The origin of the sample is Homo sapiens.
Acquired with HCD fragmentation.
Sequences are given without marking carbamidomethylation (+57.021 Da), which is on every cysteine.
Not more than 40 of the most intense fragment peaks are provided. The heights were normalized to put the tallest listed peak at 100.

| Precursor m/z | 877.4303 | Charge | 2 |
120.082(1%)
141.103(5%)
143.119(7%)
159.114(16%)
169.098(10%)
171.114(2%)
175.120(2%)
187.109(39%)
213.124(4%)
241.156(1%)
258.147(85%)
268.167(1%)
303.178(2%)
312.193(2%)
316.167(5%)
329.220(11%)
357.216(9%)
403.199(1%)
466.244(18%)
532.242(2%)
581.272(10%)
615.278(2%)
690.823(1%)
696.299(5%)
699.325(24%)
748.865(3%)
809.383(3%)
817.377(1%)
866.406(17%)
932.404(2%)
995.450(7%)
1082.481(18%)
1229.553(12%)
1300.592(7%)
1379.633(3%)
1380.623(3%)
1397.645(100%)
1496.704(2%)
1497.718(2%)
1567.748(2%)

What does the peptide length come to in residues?
It contains 17 residues.

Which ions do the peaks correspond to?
{"175.120": "y1 +R", "303.178": "y3 +GA", "466.244": "y4 +Y", "581.272": "y5 +D", "696.299": "y6 +D", "809.383": "y7 +L", "866.406": "y8 +G", "995.450": "y9 +Q[Deamidated]", "1082.481": "y10 +S", "1229.553": "y11 +F", "615.278": "y11^2+", "1300.592": "y12 +A", "1397.645": "y13 +P", "699.325": "y13^2+", "1496.704": "y14 +V", "748.865": "y14^2+", "1567.748": "y15 +A", "187.109": "b2 +SV", "258.147": "b3 +A", "357.216": "b4 +V", "1379.633": "y13-H2O", "1380.623": "y13-NH3", "169.098": "b2-H2O", "159.114": "a2", "329.220": "a4", "143.119": "int VA-CO", "171.114": "int VA", "268.167": "int AVP", "316.167": "int PAF", "403.199": "int PAFS", "532.242": "int PAFSQ[Deamidated]", "120.082": "imm. F", "1497.718": "y14 M+1"}

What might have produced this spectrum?
SVAVPAFSQ[Deamidated]GLDDYGAR - confident

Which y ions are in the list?
y1, y3, y4, y5, y6, y7, y8, y9, y10, y11, y12, y13, y14 and y15.

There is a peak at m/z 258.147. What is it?
m/z 258.147, ion b3, the first 3 residues (SVA), charge 1+.